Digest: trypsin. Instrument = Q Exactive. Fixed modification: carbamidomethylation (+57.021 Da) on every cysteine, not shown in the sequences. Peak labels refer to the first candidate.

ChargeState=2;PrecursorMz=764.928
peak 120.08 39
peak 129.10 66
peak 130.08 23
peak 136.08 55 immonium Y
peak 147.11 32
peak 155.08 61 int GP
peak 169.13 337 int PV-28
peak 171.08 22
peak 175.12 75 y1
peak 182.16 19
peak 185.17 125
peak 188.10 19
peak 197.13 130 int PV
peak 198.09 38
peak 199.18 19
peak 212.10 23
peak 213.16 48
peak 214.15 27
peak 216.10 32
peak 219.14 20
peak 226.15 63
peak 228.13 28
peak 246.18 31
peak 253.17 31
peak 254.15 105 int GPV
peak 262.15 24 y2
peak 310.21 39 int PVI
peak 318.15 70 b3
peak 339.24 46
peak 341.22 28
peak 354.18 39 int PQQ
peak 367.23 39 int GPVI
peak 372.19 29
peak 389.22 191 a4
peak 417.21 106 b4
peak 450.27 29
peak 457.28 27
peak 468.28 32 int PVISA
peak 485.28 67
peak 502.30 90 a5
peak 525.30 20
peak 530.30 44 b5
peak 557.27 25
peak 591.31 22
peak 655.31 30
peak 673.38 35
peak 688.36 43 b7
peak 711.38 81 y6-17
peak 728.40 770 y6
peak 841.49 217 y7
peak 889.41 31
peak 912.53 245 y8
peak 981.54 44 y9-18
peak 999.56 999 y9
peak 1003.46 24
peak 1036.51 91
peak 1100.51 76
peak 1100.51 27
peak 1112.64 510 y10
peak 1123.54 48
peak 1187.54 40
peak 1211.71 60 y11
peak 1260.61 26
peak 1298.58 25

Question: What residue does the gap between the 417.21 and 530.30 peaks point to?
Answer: The difference is 113.09, which corresponds to leucine or isoleucine (L/I), residue mass 113.08.

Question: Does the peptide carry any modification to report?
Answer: No modification to report.

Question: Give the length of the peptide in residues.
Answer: It contains 14 residues.

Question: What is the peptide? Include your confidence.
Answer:
1. YGPVISAIPQQLSR	99%
Likely interfering peptide: LVQSPNSFFM[Oxidation]DVK, 2+, precursor 764.38. Ions: 147.11 [y1], 213.16 [b2], 246.18 [y2], 341.22 [b3], 525.30 [b5], 655.31 [y5], 889.41 [y7], 1003.46 [y8], 1100.51 [y9], 1187.54 [y10]